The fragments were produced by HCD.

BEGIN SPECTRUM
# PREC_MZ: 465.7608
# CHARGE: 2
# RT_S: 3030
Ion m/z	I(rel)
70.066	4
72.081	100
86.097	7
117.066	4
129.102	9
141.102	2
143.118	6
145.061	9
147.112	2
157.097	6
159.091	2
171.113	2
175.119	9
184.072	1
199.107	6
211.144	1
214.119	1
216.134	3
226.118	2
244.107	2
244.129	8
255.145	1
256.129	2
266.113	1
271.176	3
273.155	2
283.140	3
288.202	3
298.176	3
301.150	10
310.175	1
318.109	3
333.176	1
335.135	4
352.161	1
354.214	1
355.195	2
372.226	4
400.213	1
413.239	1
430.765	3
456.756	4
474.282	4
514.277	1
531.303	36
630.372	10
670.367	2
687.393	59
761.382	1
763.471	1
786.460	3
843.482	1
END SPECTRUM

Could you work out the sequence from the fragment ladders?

Neutral mass 929.507 Da (precursor m/z 465.7608, 2+).

The y ladder begins at 19.018 (water plus a proton) and is read from the C-terminus:
y1 175.119: +156.101 = R
y2 288.202: +113.083 = L/I
y3 474.282: +186.080 = W
y4 531.303: +57.021 = G
y5 630.372: +99.069 = V
y6 687.393: +57.021 = G
y7 786.460: +99.067 = V
y8 843.482: +57.022 = G
What remains between the final y ion and the whole peptide (MH+)? 87.03 = S

The b series is read from the N-terminus and starts from a proton (1.007):
b2 145.061: +144.054 = a gap (could be G + S, in either order)
b3 244.129: +99.068 = V
b4 301.150: +57.021 = G

The assignment is SGVGVGWIR, and calculation gives its mass as 929.508 Da. The steps do not tell L from I, so the letters chosen there are not shown by the ladders.

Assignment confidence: secure
Fragment matches:
immonium V: 72.081
immonium L/I: 86.097
a2: 117.066
int GV-CO: 129.102
b2: 145.061
int GV: 157.097
immonium W: 159.091
y1: 175.119
int GVG: 214.119
a3: 216.134
b3-H2O: 226.118
int GW: 244.107
b3: 244.129
y2-NH3: 271.176
a4: 273.155
b4-H2O: 283.140
y2: 288.202
b4: 301.150
precursor-H2O²⁺: 456.756
y3: 474.282
y4-NH3: 514.277
y4: 531.303
y5: 630.372
y6-NH3: 670.367
y6: 687.393
y7: 786.460
y8: 843.482